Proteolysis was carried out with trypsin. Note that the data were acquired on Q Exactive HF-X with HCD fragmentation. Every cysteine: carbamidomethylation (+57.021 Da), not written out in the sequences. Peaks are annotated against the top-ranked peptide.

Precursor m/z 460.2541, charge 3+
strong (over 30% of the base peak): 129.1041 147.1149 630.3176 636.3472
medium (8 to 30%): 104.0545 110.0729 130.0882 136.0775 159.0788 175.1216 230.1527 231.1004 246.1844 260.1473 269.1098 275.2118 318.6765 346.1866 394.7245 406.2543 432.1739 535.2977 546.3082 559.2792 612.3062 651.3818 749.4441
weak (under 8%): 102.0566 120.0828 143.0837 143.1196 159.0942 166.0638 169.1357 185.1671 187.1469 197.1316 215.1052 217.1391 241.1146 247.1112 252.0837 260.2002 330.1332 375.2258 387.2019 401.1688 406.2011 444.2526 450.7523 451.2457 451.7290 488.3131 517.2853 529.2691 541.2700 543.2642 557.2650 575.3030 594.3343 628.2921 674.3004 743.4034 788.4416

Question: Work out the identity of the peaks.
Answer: 129.1041 is y1-18, 636.3472 is y5, 630.3176 is b6, 147.1149 is y1, 130.0882 is y1-17, 406.2543 is y3, 535.2977 is y4, 275.2118 is y2, 318.6765 is y5(2+), 559.2792 is b5, 230.1527 is b2, 104.0545 is immonium M, 612.3062 is b6-18, 401.1688 is int(VDDA), 743.4034 is b7, 444.2526 is b4, 517.2853 is y4-18, 330.1332 is int(VDD), 575.3030 is y10(2+), 102.0566 is immonium E, 541.2700 is b5-18

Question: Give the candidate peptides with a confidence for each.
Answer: TKVDDAITEMKK
Estimated confidence: 99%
Could also be: none
Apparently also in the isolation window: MHYIEVK (2+), giving 246.1844 is y2, 269.1098 is b2, 375.2258 is y3, 432.1739 is b3, 488.3131 is y4, 651.3818 is y5, 788.4416 is y6